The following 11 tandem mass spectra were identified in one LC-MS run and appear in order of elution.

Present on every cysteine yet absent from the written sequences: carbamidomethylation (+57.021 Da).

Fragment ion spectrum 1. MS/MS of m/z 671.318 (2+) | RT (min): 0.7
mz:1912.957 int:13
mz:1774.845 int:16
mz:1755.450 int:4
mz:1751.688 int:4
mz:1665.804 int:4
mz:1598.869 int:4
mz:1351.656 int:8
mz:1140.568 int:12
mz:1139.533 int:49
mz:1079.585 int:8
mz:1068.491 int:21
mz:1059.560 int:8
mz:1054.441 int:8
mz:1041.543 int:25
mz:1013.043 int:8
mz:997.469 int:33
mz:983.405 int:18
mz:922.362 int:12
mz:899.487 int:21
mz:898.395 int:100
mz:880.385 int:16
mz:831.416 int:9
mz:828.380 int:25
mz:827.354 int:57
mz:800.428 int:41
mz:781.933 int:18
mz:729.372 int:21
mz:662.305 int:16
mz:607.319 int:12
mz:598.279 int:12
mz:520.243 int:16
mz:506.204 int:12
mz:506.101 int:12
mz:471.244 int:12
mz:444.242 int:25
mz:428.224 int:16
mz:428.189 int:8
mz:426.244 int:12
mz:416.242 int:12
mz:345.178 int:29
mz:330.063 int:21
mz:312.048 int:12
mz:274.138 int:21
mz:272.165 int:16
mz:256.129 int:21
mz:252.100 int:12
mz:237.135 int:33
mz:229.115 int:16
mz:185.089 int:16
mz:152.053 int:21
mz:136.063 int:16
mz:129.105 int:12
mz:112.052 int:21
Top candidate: TTAAVASTLDS[+79.9663]PK (fairly high)
Matched intensity: 57%
Interpreted peaks:
m/z 898.395: y8
m/z 827.354: y7
m/z 1139.533: y11
m/z 800.428: y8-H3PO4
m/z 997.469: y9
m/z 345.178: b4
m/z 444.242: b5
m/z 1041.543: y11-H3PO4
m/z 256.129: b3-H2O
m/z 274.138: b3
m/z 729.372: y7-H3PO4
m/z 899.487: y9-H3PO4
m/z 1068.491: y10
m/z 185.089: b2-H2O
m/z 229.115: internal LD
m/z 662.305: precursor-H2O++
m/z 880.385: y8-H2O
m/z 428.224: y4-H3PO4
m/z 129.105: y1-H2O
m/z 426.244: b5-H2O

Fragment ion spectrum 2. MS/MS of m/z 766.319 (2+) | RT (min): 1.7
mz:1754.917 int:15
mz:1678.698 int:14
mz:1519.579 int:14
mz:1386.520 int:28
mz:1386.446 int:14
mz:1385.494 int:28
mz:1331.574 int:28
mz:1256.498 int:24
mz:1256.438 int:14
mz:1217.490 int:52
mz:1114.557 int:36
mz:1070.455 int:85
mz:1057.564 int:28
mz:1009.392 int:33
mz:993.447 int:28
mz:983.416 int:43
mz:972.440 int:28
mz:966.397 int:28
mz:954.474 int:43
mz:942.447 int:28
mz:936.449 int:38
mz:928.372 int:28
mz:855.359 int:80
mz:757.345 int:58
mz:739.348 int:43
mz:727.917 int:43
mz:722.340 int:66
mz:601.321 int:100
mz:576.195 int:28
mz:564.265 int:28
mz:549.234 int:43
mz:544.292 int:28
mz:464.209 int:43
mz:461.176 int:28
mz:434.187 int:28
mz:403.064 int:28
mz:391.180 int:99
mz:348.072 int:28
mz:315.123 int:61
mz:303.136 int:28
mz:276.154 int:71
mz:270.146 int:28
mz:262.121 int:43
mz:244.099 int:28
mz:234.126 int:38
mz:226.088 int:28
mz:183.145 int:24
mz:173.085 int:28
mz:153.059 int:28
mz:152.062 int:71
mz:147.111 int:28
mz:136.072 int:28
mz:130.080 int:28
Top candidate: AENFSQSS[+79.9663]PIDEK (fairly high); or AENFSQS[+79.9663]SPIDEK (very low)
Matched intensity: 51%
Interpreted peaks for the first candidate:
m/z 601.321: y5
m/z 391.180: y3
m/z 1070.455: y9
m/z 855.359: y7
m/z 276.154: y2
m/z 315.123: b3
m/z 757.345: y7-H3PO4
m/z 1217.490: y10
m/z 262.121: internal NF
m/z 549.234: b5
m/z 983.416: y8
m/z 234.126: internal NF-CO
m/z 147.111: y1
m/z 173.085: a2
m/z 303.136: internal SQS
m/z 966.397: y8-NH3
m/z 972.440: y9-H3PO4
m/z 1331.574: y11
m/z 1385.494: b12
m/z 1386.520: b12 13C
m/z 1256.498: b11

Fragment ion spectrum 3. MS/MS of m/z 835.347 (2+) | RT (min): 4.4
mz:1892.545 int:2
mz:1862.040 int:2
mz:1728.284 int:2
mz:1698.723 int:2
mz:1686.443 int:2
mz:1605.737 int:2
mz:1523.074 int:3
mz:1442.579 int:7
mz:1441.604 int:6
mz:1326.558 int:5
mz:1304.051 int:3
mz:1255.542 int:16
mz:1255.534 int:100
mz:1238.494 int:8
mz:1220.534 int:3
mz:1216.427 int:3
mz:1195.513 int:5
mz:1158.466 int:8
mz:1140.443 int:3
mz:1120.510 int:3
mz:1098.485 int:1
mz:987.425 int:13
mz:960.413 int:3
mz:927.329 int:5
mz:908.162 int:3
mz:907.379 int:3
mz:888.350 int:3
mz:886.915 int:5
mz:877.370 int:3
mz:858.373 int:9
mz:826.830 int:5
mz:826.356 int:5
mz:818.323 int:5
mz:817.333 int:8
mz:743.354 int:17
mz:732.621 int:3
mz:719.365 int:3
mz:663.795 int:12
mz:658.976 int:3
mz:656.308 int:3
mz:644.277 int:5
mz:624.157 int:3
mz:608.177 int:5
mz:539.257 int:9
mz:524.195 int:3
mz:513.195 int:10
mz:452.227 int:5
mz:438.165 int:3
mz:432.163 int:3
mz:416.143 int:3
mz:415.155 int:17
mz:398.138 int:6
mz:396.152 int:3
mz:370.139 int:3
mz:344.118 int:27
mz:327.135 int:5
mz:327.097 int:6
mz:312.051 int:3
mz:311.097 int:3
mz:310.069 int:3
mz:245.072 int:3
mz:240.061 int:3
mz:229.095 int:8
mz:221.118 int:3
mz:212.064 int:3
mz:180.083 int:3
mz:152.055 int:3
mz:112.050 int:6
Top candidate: NNDAPGNENGFSGGYR via the M+1 peak (fairly high)
Matched intensity: 23%
Interpreted peaks:
m/z 344.118: b3
m/z 743.354: y7
m/z 415.155: b4
m/z 539.257: y5
m/z 229.095: b2
m/z 327.097: b3-NH3
m/z 398.138: b4-NH3
m/z 452.227: y4
m/z 826.356: precursor-NH3++
m/z 212.064: b2-NH3
m/z 1140.443: y11-NH3

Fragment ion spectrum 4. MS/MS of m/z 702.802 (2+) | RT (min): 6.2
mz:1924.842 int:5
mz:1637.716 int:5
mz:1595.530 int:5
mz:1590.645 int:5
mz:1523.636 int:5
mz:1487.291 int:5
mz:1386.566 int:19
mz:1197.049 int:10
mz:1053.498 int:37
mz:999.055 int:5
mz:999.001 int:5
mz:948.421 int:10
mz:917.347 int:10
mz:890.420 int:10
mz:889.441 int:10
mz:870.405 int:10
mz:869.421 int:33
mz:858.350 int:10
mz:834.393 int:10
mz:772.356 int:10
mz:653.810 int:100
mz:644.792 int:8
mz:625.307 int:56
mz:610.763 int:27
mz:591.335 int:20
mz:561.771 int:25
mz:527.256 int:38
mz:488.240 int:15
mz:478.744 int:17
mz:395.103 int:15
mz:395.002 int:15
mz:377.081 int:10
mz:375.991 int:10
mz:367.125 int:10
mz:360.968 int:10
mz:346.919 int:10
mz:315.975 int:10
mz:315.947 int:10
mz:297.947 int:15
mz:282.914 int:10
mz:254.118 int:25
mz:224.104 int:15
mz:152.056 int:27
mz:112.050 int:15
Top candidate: SPS[+79.9663]PSPFHTPDR (high)
Matched intensity: 54%
Interpreted peaks:
m/z 653.810: precursor-H3PO4++
m/z 625.307: y5
m/z 527.256: y9++
m/z 1053.498: y9
m/z 869.421: y7
m/z 610.763: y10++
m/z 561.771: y10-H3PO4++
m/z 254.118: b3-H3PO4
m/z 478.744: y8++
m/z 488.240: y4
m/z 772.356: y6
m/z 917.347: b8

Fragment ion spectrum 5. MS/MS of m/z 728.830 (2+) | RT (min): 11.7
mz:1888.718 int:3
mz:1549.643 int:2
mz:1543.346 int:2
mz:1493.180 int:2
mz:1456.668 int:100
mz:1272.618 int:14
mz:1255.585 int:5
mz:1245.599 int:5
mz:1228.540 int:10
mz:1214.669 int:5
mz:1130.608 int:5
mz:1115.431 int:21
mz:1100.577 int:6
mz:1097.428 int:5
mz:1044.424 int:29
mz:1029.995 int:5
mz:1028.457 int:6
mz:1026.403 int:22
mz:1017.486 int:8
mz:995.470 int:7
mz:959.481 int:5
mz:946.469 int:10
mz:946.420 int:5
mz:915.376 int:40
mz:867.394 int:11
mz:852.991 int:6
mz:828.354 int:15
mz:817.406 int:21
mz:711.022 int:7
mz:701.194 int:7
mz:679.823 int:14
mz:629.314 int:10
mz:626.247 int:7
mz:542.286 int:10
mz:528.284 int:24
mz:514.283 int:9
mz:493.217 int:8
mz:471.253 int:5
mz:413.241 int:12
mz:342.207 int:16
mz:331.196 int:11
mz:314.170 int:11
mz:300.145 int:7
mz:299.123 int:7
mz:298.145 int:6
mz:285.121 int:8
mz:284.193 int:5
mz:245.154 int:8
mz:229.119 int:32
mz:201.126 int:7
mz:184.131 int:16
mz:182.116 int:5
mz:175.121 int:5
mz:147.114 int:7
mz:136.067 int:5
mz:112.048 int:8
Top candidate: LDLAESTTGAS[+79.9663]PSK (fairly high)
Matched intensity: 73%
Interpreted peaks:
m/z 1456.668: precursor
m/z 915.376: y9
m/z 229.119: b2
m/z 1044.424: y10
m/z 528.284: y6-H3PO4
m/z 1026.403: y10-H2O
m/z 1115.431: y11
m/z 817.406: y9-H3PO4
m/z 342.207: b3
m/z 828.354: y8
m/z 679.823: precursor-H3PO4++
m/z 413.241: b4
m/z 314.170: y3-NH3
m/z 331.196: y3
m/z 946.469: y10-H3PO4
m/z 542.286: b5
m/z 629.314: b6
m/z 1228.540: y12
m/z 514.283: a5
m/z 1017.486: y11-H3PO4
m/z 147.114: y1
m/z 201.126: a2
m/z 626.247: y6
m/z 1028.457: b11-H3PO4
m/z 471.253: y5-H3PO4
m/z 959.481: b10
m/z 1097.428: y11-H2O
m/z 1130.608: y12-H3PO4
m/z 1245.599: y13-H3PO4

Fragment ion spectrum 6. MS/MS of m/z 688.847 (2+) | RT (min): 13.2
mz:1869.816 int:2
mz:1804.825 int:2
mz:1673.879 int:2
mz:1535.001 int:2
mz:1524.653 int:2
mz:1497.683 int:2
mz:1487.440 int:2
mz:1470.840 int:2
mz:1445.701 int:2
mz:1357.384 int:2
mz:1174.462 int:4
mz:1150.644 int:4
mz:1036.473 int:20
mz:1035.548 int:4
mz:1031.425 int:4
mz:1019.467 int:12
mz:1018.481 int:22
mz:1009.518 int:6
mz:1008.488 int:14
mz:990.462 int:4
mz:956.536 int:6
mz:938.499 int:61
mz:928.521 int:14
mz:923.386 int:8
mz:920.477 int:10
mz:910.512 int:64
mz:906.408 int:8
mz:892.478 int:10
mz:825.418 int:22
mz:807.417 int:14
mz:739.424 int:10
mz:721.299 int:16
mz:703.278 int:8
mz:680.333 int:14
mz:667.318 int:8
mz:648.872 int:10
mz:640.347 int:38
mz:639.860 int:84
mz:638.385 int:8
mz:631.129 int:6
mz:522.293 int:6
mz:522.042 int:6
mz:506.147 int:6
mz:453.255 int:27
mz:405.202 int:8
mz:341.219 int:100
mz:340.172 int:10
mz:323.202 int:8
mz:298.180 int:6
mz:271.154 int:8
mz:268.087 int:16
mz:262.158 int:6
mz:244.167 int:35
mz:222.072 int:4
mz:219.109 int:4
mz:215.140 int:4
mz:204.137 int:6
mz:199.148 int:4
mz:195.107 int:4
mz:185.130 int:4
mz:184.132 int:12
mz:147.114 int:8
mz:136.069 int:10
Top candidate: RNS[+79.9663]ISTPSLPPK (fairly high); or RNSIS[+79.9663]TPSLPPK (very low)
Matched intensity: 59%
Interpreted peaks for the first candidate:
m/z 341.219: y3
m/z 639.860: precursor-H3PO4++
m/z 938.499: b9-H3PO4
m/z 244.167: y2
m/z 453.255: b4-H3PO4
m/z 1018.481: b9-H2O
m/z 825.418: b8-H3PO4
m/z 1036.473: b9
m/z 721.299: b6-H2O
m/z 1008.488: a9
m/z 680.333: precursor-NH3++
m/z 1019.467: b9-NH3
m/z 340.172: b3-H3PO4
m/z 739.424: y7
m/z 147.114: y1
m/z 271.154: b2
m/z 323.202: y3-H2O
m/z 638.385: y6
m/z 923.386: b8
m/z 298.180: internal PSL
m/z 1035.548: b10-H3PO4

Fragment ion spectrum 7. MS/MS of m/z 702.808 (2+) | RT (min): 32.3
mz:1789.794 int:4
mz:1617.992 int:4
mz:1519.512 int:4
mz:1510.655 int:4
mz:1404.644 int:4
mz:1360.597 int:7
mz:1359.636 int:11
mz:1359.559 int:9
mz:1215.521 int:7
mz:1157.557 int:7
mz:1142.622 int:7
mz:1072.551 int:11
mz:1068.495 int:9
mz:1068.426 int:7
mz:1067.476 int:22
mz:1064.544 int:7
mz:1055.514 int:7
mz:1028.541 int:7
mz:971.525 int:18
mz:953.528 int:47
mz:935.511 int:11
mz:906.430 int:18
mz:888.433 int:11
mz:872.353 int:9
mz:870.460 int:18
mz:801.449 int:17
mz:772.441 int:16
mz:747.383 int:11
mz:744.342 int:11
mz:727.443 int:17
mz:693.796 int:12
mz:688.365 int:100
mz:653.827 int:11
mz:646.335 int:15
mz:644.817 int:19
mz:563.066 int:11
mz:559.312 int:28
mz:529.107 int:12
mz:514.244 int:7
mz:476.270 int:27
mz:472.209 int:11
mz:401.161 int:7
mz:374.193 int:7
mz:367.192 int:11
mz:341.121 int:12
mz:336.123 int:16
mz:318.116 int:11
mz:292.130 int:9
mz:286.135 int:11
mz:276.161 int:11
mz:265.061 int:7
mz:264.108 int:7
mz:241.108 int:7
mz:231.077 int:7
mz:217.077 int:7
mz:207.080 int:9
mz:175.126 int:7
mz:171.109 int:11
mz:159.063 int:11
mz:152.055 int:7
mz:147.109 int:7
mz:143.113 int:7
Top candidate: M[+15.9949]STTS[+79.9663]LPDSITR (fairly high)
Matched intensity: 35%
Interpreted peaks:
m/z 688.365: y6
m/z 476.270: y4
m/z 870.460: y8-H3PO4
m/z 971.525: y9-H3PO4
m/z 801.449: y7
m/z 336.123: b3
m/z 693.796: precursor-H2O++
m/z 318.116: b3-H2O
m/z 276.161: y2
m/z 653.827: precursor-H3PO4++
m/z 1072.551: y10-H3PO4
m/z 207.080: a2
m/z 175.126: y1
m/z 514.244: internal PDSIT

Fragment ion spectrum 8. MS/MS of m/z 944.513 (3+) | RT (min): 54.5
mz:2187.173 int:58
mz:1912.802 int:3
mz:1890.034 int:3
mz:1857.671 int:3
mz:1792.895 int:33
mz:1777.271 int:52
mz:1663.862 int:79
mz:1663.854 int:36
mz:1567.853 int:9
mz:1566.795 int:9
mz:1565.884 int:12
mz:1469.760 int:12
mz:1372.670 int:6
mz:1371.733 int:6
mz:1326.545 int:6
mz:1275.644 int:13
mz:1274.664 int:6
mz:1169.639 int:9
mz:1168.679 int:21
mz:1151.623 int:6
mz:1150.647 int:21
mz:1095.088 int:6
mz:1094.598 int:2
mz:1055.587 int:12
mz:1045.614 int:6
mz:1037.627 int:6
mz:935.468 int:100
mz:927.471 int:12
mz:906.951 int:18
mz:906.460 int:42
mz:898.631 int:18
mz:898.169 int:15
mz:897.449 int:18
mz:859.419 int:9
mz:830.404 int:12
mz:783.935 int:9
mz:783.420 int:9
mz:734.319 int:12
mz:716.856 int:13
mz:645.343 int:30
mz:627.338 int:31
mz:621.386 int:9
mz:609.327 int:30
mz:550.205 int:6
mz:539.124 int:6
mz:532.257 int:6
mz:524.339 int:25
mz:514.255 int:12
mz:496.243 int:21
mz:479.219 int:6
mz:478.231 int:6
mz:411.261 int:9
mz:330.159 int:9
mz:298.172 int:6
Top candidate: SIETTIPSIILPPPPPGPLS[+79.9663]PVTTAQK (fairly high)
Matched intensity: 39%
Interpreted peaks:
m/z 2187.173: y21
m/z 1663.854: y16
m/z 627.338: b6-H2O
m/z 645.343: b6
m/z 524.339: internal PSIIL
m/z 1168.679: b11
m/z 1150.647: y22++
m/z 1275.644: y12
m/z 1055.587: b10
m/z 514.255: b5-H2O
m/z 1469.760: y14
m/z 1565.884: y16-H3PO4
m/z 330.159: b3
m/z 411.261: internal IPSI
m/z 621.386: internal PSIILP
m/z 783.420: y16-H3PO4++
m/z 1566.795: y15
m/z 1372.670: y13
m/z 298.172: internal IPS
m/z 532.257: b5
m/z 1037.627: b10-H2O
m/z 1274.664: y13-H3PO4
m/z 1371.733: y14-H3PO4
m/z 1890.034: y18

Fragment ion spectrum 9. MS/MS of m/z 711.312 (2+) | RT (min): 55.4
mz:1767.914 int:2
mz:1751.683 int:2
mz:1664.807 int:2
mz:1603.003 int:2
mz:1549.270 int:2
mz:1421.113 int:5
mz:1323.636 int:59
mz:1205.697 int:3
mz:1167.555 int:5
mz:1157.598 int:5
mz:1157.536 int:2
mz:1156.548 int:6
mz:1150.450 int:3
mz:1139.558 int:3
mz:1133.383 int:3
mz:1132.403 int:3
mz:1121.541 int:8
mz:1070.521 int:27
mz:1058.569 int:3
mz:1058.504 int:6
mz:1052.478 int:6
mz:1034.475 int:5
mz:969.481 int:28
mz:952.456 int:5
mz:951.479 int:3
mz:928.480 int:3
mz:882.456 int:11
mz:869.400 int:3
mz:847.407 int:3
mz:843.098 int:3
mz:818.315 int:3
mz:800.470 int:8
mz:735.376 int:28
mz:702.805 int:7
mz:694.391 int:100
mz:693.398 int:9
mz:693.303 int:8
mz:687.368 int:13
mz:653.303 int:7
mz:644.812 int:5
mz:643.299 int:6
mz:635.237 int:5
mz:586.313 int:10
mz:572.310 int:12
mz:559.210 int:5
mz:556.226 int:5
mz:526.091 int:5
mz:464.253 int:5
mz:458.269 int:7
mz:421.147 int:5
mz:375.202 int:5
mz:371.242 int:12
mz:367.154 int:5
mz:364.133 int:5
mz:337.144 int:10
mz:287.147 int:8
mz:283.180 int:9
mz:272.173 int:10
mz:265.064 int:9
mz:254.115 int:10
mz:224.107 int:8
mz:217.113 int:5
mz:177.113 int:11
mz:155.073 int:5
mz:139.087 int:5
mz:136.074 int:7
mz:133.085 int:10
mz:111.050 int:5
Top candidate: S[+79.9663]PSTSFYNSVPR (fairly high)
Matched intensity: 32% | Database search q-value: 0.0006
Interpreted peaks:
m/z 969.481: y8
m/z 735.376: y6
m/z 1070.521: y9
m/z 572.310: y5
m/z 371.242: y3
m/z 882.456: y7
m/z 272.173: y2
m/z 254.115: b3-H3PO4
m/z 265.064: b2
m/z 136.074: imm Y
m/z 458.269: y4
m/z 702.805: precursor-NH3++
m/z 1052.478: b10-H3PO4
m/z 952.456: y8-NH3
m/z 951.479: y8-H2O
m/z 1132.403: b10-H2O
m/z 1133.383: b10-NH3
m/z 1150.450: b10
m/z 1139.558: y10-H2O
m/z 1157.536: y10

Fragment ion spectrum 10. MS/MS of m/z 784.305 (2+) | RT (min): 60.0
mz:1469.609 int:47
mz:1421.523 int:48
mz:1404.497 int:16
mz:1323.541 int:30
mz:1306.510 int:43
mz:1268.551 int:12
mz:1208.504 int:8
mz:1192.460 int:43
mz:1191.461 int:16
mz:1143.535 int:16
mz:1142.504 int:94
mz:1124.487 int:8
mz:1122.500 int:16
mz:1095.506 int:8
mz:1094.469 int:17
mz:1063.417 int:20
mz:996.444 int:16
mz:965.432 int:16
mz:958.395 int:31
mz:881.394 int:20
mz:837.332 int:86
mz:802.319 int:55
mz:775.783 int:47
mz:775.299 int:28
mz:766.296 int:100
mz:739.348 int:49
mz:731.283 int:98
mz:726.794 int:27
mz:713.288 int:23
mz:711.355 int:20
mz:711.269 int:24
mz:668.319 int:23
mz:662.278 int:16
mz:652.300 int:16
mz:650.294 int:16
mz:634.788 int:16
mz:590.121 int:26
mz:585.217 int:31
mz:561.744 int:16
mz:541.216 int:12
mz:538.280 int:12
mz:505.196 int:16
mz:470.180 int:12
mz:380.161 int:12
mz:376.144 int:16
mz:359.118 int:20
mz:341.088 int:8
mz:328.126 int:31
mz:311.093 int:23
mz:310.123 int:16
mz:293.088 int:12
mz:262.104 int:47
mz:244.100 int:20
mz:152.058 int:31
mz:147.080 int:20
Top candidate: SNGS[+79.9663]PSRAPEENDQ (fairly high)
Matched intensity: 75%
Interpreted peaks:
m/z 766.296: b7
m/z 731.283: y6
m/z 1142.504: y10
m/z 837.332: b8
m/z 802.319: y7
m/z 739.348: b8-H3PO4
m/z 1421.523: b13
m/z 262.104: y2
m/z 775.783: precursor-NH3++
m/z 1192.460: b11
m/z 1306.510: b12
m/z 585.217: internal PEEND
m/z 328.126: b4-H3PO4
m/z 958.395: y8
m/z 1323.541: b13-H3PO4
m/z 775.299: precursor-H2O++
m/z 711.269: b13++
m/z 668.319: b7-H3PO4
m/z 713.288: y6-H2O
m/z 147.080: y1
m/z 244.100: y2-H2O
m/z 359.118: y3-NH3
m/z 1063.417: b10
m/z 1094.469: b11-H3PO4
m/z 376.144: y3
m/z 505.196: y4
m/z 634.788: y12-H3PO4++
m/z 662.278: b13-H3PO4++
m/z 965.432: b10-H3PO4
m/z 1404.497: b13-NH3
m/z 470.180: internal PEEN
m/z 1268.551: y12-H3PO4
m/z 1124.487: y10-H2O
m/z 1208.504: b12-H3PO4

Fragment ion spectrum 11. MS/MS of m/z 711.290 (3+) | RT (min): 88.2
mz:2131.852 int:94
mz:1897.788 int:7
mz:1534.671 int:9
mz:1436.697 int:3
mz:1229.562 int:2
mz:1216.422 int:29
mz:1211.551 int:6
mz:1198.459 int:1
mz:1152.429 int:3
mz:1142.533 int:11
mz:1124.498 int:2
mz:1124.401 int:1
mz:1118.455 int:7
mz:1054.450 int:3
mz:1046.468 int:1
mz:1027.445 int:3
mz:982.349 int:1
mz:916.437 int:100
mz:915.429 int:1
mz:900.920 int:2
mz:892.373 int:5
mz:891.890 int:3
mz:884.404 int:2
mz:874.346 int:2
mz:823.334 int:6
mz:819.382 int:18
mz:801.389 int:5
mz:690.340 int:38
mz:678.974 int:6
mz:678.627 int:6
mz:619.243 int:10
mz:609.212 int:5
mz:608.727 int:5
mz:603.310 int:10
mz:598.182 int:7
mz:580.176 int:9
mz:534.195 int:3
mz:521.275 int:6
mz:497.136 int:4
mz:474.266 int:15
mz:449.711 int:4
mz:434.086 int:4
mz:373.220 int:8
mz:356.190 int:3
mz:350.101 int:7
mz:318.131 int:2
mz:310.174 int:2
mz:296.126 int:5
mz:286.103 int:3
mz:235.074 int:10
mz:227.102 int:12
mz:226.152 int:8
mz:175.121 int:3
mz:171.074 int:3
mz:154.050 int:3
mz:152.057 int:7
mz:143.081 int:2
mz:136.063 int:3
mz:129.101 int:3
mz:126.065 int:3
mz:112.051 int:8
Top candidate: SM[+15.9949]DM[+15.9949]TPKS[+79.9663]PEPESETPTR (fairly high)
Matched intensity: 83%
Interpreted peaks:
m/z 916.437: y8
m/z 2131.852: precursor
m/z 690.340: y6
m/z 1216.422: b10
m/z 819.382: y7
m/z 474.266: y4
m/z 227.102: internal PE
m/z 1142.533: y10
m/z 603.310: y5
m/z 619.243: internal PKS[+79.9663]PE
m/z 235.074: b2
m/z 1534.671: y13
m/z 580.176: b5-H2O
m/z 373.220: y3
m/z 226.152: internal PK
m/z 598.182: b5
m/z 350.101: b3
m/z 1897.788: y16
m/z 1118.455: b10-H3PO4
m/z 678.627: precursor-H3PO4+++
m/z 823.334: b7
m/z 1211.551: y11-H3PO4
m/z 449.711: y8-H2O++
m/z 497.136: b4
m/z 171.074: b2-CH4SO
m/z 1152.429: b10-CH4SO
m/z 1436.697: y13-H3PO4
m/z 175.121: y1
m/z 286.103: b3-CH4SO
m/z 356.190: y3-NH3
m/z 891.890: y15++
m/z 318.131: internal SET

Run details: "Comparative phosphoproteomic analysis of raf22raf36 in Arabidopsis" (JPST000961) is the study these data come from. Source species: Arabidopsis thaliana. Phosphopeptide-enriched protein digests from Arabidopsis plants analysed by LC-MS/MS on a TripleTOF 5600. Protein digestion was performed with trypsin. The experiment used TripleTOF 5600 as its mass spectrometer.